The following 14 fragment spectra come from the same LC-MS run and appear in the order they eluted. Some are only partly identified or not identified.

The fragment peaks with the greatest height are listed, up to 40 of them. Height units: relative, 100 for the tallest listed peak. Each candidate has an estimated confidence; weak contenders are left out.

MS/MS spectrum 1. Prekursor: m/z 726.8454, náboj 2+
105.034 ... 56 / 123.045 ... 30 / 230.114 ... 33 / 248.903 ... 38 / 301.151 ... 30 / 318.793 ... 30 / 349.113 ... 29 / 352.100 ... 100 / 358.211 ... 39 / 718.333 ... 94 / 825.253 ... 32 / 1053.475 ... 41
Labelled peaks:
358.211 → y3
1053.475 → y9
230.114 → b2
301.151 → b3
718.333 → precursor-NH3^2+
Best candidate: QTAVNENSHNPNK, highly likely
Molecular formula: C58H93N21O23
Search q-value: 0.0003

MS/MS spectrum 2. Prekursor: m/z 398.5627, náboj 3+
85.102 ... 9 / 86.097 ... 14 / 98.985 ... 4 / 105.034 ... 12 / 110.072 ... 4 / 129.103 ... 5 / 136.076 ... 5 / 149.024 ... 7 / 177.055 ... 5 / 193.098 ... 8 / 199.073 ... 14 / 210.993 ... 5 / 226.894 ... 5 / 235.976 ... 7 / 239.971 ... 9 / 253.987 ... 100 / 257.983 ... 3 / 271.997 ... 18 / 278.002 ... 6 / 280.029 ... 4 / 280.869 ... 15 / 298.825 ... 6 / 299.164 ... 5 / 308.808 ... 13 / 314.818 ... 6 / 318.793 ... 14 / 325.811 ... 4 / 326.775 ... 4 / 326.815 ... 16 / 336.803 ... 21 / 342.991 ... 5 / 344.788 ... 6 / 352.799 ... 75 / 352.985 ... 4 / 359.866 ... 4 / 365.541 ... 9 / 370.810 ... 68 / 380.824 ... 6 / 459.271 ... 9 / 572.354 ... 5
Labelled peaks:
459.271 → y4
572.354 → y5
365.541 → y9^3+
86.097 → L/I immonium
110.072 → H immonium
Best candidate: VHEKQLGQVR, about even

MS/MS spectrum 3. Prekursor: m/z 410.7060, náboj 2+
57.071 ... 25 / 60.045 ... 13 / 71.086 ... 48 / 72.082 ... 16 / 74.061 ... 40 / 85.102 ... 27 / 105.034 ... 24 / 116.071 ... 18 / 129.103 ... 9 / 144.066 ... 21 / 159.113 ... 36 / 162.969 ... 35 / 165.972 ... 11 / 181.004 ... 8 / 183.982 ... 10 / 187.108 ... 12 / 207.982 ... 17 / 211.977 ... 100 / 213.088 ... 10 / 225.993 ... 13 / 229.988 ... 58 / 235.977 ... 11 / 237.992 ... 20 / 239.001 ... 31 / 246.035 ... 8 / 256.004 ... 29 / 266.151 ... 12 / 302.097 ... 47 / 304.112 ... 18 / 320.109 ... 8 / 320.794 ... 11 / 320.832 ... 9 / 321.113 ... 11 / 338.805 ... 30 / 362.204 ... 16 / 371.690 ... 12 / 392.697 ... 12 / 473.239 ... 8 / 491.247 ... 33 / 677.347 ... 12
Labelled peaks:
362.204 → y4
491.247 → y5
677.347 → y7
144.066 → b1
129.103 → y1-H2O
473.239 → y5-H2O
213.088 → b2-H2O
116.071 → a1
60.045 → S immonium
72.082 → V immonium
74.061 → T immonium
Best candidate: [Acetyl]-TSVESGAK, highly likely
Molecular formula: C33H57N9O15
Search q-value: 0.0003

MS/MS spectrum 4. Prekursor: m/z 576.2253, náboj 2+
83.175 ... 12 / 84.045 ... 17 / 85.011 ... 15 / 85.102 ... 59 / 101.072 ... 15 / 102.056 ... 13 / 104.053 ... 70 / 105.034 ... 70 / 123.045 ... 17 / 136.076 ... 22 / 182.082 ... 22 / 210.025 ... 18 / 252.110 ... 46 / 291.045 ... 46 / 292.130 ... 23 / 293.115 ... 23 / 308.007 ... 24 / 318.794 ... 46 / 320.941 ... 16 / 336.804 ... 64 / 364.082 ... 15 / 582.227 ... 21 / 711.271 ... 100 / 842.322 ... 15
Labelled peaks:
182.082 → y1
252.110 → b2
582.227 → b5
711.271 → b6
292.130 → y2-H2O
293.115 → y2-NH3
84.045 → E-H2O immonium
101.072 → Q immonium
102.056 → E immonium
104.053 → M immonium
136.076 → Y immonium
Best candidate: NHSNEEMQY, almost certain
Molecular formula: C46H66N14O19S
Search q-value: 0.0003

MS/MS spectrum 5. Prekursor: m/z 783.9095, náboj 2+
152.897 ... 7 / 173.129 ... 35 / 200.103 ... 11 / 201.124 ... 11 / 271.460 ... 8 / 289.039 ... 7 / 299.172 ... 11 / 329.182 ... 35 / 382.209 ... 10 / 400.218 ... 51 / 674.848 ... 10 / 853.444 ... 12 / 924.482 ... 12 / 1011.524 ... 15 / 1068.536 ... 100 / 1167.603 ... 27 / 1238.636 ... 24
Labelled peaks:
853.444 → y8
924.482 → y9
1068.536 → y11
1167.603 → y12
1238.636 → y13
201.124 → b2
329.182 → b3
400.218 → b4
674.848 → y14-H2O^2+
382.209 → b4-H2O
173.129 → a2
200.103 → internal QA
299.172 → internal VQA
Best candidate: TVQAVGSATYSAQVGK, highly likely
Molecular formula: C67H111N19O24
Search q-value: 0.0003

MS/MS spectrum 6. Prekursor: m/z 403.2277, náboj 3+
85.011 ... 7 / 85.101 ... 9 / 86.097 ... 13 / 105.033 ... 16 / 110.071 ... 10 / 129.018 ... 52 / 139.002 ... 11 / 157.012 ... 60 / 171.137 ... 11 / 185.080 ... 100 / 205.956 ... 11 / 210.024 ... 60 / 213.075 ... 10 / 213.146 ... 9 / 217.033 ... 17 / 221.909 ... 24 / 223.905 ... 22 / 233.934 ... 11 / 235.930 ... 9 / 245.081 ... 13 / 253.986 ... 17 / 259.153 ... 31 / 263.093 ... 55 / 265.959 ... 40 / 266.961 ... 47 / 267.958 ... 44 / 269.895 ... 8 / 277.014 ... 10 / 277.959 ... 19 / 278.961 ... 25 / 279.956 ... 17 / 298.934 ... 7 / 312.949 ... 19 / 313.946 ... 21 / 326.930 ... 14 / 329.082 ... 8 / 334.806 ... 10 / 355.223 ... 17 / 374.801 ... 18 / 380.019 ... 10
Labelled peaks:
355.223 → y6^2+
86.097 → L/I immonium
110.071 → H immonium
Best candidate: VDFHPPALRR, about even

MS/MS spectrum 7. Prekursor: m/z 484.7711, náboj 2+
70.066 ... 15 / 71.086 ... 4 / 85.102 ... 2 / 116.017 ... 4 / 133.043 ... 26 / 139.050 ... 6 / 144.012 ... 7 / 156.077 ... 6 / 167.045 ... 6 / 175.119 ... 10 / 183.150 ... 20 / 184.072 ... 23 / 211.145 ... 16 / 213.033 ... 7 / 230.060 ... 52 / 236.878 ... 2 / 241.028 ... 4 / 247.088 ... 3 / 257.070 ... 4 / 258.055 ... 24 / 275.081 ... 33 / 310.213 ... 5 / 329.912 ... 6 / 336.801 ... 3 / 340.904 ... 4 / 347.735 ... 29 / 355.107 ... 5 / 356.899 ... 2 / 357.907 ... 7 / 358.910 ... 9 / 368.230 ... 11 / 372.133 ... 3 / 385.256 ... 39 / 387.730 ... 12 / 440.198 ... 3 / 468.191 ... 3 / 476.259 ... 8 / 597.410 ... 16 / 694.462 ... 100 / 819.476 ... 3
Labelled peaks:
175.119 → y1
385.256 → y3
597.410 → y5
694.462 → y6
347.735 → y6^2+
275.081 → b2
372.133 → b3
368.230 → y3-NH3
257.070 → b2-H2O
258.055 → b2-NH3
355.107 → b3-NH3
468.191 → b4-NH3
133.043 → a1
247.088 → a2
476.259 → precursor-NH3^2+
183.150 → internal PI-CO
211.145 → internal PI
310.213 → internal PIV
70.066 → P immonium
Best candidate: C[Carbamidomethyl]NPIVPLR, almost certain
Molecular formula: C42H73N13O11S
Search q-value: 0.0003

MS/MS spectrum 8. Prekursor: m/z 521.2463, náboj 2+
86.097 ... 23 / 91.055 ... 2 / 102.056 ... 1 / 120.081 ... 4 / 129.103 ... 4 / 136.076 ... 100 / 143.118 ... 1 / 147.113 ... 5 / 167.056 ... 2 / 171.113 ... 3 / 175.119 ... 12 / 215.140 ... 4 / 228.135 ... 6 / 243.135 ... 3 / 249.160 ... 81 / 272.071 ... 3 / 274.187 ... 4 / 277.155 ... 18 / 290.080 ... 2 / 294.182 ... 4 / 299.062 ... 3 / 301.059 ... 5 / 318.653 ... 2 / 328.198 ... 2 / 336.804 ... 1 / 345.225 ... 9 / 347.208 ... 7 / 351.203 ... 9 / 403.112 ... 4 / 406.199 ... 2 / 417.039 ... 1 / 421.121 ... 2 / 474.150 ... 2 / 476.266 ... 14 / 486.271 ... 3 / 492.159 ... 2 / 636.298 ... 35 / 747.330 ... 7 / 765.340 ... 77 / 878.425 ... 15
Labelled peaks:
175.119 → y1
274.187 → y2
345.225 → y3
476.266 → y4
636.298 → y5
318.653 → y5^2+
765.340 → y6
878.425 → y7
277.155 → b2
406.199 → b3
328.198 → y3-NH3
747.330 → y6-H2O
249.160 → a2
143.118 → internal AV-CO
171.113 → internal AV
215.140 → internal LE-CO
243.135 → internal LE
272.071 → internal EC[Carbamidomethyl]-H2O
290.080 → internal EC[Carbamidomethyl]
403.112 → internal EC[Carbamidomethyl]M-H2O
421.121 → internal EC[Carbamidomethyl]M
492.159 → internal EC[Carbamidomethyl]MA
86.097 → L/I immonium
102.056 → E immonium
136.076 → Y immonium
Best candidate: YLEC[Carbamidomethyl]MAVR, almost certain
Molecular formula: C44H72N12O13S2
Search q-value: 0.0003

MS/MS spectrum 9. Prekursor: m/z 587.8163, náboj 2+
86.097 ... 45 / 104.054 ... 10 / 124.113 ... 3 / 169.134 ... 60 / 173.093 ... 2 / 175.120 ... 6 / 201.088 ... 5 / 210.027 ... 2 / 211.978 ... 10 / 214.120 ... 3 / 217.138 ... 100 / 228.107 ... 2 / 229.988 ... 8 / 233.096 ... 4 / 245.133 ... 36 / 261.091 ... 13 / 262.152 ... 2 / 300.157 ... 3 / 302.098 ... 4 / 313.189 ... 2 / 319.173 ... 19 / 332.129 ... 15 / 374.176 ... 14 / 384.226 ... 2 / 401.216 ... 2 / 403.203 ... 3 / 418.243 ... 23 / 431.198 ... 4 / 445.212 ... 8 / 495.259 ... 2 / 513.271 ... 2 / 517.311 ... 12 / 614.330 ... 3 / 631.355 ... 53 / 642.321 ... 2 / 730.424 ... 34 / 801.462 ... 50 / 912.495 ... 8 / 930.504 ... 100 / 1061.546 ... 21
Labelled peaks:
175.120 → y1
262.152 → y2
319.173 → y3
418.243 → y4
517.311 → y5
631.355 → y6
730.424 → y7
801.462 → y8
930.504 → y9
1061.546 → y10
245.133 → b2
374.176 → b3
445.212 → b4
401.216 → y4-NH3
614.330 → y6-NH3
912.495 → y9-H2O
217.138 → a2
173.093 → internal EA-CO
201.088 → internal EA
214.120 → internal VN
233.096 → internal ME-CO
261.091 → internal ME
300.157 → internal EAV
313.189 → internal VNV
332.129 → internal MEA
384.226 → internal AVNV
431.198 → internal MEAV
86.097 → L/I immonium
104.054 → M immonium
Best candidate: IMEAVNVVGSR, almost certain
Molecular formula: C49H87N15O16S
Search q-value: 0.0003

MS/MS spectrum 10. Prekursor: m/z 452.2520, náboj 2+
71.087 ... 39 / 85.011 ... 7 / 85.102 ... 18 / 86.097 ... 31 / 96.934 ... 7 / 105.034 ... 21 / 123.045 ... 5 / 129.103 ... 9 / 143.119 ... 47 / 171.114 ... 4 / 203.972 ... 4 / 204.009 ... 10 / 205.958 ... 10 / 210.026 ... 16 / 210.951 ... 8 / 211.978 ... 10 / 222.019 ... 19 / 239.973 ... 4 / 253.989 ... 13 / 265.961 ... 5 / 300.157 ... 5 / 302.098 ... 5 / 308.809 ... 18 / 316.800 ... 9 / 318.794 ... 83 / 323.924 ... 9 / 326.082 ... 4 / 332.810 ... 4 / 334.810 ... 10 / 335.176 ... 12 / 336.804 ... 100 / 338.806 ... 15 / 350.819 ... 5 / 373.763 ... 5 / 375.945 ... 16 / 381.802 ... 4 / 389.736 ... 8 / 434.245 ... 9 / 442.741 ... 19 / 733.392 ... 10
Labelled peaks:
335.176 → y3
434.245 → y4
733.392 → y7
171.114 → b2
129.103 → y1-H2O
143.119 → a2
86.097 → L/I immonium
Best candidate: GLGELVMGK, highly likely
Molecular formula: C39H70N10O12S
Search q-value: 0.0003

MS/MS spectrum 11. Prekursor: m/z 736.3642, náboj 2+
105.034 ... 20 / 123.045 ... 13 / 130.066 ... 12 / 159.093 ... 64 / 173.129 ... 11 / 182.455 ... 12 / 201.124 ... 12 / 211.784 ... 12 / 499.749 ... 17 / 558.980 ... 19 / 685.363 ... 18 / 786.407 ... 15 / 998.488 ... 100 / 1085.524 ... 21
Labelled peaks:
685.363 → y6
786.407 → y7
998.488 → y9
499.749 → y9^2+
1085.524 → y10
201.124 → b2
173.129 → a2
159.093 → W immonium
Best candidate: SLWSPDTPVAQDR, highly likely
Molecular formula: C64H98N18O22
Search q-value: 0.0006

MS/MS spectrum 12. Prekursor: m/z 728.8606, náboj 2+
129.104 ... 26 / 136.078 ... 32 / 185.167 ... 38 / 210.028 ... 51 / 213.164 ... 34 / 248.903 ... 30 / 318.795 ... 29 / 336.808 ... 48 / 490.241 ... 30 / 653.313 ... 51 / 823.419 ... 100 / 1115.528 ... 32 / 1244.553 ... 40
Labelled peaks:
490.241 → y4
653.313 → y5
823.419 → y7
1115.528 → y9
1244.553 → y10
213.164 → b2
185.167 → a2
136.078 → Y immonium
Best candidate: LVEEYGIYPSMR, highly likely
Molecular formula: C66H101N15O20S
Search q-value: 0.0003

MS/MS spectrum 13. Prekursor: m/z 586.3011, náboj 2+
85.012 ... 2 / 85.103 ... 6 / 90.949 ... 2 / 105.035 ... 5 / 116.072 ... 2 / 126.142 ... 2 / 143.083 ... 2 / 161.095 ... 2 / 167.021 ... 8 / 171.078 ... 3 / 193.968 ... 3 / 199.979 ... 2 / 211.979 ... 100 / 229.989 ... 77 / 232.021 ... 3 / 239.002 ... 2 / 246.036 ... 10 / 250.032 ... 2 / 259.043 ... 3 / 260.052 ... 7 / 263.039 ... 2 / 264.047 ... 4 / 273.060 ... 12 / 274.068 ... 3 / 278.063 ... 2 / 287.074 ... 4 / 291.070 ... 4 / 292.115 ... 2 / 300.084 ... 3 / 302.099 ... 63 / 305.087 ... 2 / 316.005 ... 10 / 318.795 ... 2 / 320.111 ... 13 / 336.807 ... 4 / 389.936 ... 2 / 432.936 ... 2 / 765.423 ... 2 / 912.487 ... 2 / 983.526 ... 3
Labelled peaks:
765.423 → y6
912.487 → y7
983.526 → y8
171.078 → b2-H2O
161.095 → a2
Best candidate: STAFDNILYK, highly likely
Molecular formula: C54H82N12O17
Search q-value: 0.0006

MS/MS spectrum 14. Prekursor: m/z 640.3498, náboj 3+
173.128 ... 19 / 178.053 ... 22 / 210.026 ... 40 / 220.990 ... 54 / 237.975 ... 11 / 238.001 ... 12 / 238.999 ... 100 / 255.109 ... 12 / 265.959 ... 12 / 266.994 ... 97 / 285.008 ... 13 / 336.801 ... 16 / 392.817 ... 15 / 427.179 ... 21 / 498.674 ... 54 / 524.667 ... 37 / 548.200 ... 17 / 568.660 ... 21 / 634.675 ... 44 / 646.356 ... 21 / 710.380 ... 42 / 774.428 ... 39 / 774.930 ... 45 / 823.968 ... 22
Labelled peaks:
646.356 → y10^2+
710.380 → y11^2+
774.428 → y12^2+
823.968 → y13^2+
255.109 → b3-H2O
634.675 → precursor-NH3^3+
774.930 → y12^2+ isotope
Best candidate: NGTVKQFEITEEVLRR, highly likely
Molecular formula: C83H139N25O27
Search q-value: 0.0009

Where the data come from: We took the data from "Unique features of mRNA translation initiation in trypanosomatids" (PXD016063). The study covers Leishmania tarentolae and Trypanosoma cruzi strain CL Brener. The study determines the cryo-EM structure of the 43S pre-initiation complex from Trypanosoma cruzi and compares features with mammals. Mass spectrometry identified the protein composition of purified initiation complexes, including a kinetoplastid-specific DDX60-like helicase. The proteins were cleaved with trypsin. Recorded on Q Exactive.